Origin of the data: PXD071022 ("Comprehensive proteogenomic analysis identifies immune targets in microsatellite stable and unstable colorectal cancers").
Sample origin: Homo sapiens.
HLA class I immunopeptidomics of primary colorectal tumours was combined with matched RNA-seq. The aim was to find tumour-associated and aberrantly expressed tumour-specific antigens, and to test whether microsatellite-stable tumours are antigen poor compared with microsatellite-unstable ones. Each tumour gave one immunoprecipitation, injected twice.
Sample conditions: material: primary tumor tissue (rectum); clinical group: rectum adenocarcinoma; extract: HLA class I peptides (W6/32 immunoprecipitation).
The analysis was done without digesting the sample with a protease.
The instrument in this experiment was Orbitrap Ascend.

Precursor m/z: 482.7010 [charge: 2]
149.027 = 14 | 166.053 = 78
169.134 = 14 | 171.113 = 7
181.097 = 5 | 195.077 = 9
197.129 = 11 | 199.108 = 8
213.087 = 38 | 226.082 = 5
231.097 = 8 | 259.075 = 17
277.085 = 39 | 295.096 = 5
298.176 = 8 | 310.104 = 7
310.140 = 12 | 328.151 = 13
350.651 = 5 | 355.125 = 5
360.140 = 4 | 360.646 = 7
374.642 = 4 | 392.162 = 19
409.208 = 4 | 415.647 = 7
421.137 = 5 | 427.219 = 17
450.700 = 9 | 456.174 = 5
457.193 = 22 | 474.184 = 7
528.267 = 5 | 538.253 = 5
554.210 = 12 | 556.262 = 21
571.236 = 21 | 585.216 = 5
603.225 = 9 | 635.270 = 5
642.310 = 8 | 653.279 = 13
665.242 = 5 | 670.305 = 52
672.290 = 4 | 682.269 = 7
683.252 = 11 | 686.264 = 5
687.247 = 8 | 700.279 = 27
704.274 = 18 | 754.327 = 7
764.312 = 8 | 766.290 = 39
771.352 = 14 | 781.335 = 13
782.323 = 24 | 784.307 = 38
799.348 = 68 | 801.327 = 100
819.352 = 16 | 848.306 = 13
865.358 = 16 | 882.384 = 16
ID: VPTEENEM(ox) - 95%
Modifications: oxidation on M8 | Formula: C38H61N9O18S | Calculated mass: 963.3855 Da | Mass error: +2.0 ppm | Explained intensity: 64% | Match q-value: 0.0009 | Protein: Heat shock protein 105 kDa (HSPH1, Q92598) | Protein positions: 501-508 | Precursor neutral mass: 963.387 Da
What each peak is: [(166.053, "y1"), (169.134, "a2"), (197.129, "b2"), (231.097, "y2-CH4SO"), (277.085, "y2-H2O"), (295.096, "y2"), (298.176, "b3"), (310.140, "int. PTE-H2O"), (328.151, "int. PTE"), (360.140, "int. TEE"), (409.208, "b4-H2O"), (427.219, "b4"), (450.700, "prec-CH4SO++"), (457.193, "int. PTEE"), (474.184, "prec-NH3++"), (528.267, "a5"), (538.253, "b5-H2O"), (556.262, "b5"), (571.236, "int. PTEEN"), (603.225, "y5-CH4SO"), (642.310, "a6"), (653.279, "b6-NH3"), (670.305, "b6"), (700.279, "int. PTEENE"), (704.274, "y6-CH4SO"), (771.352, "a7"), (781.335, "b7-H2O"), (782.323, "b7-NH3"), (799.348, "b7"), (801.327, "y7-CH4SO"), (848.306, "y7-NH3")]